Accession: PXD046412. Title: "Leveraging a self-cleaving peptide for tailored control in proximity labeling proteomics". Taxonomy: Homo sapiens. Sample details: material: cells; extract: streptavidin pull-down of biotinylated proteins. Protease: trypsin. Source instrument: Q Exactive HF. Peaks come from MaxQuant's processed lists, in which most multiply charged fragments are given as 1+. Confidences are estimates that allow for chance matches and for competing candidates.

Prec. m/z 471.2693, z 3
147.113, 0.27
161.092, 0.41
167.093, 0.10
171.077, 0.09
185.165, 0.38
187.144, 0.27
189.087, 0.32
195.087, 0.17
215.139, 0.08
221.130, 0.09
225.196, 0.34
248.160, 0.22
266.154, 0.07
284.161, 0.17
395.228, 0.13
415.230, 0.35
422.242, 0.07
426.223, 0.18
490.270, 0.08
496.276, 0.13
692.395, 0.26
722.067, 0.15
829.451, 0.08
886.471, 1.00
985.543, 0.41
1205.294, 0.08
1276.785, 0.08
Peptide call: ASGIYYVPKGKTK, 0.70 or none of these, 0.30
Peaks accounted for: 147.113: y1 | 248.160: y2 | 490.270: b9^2+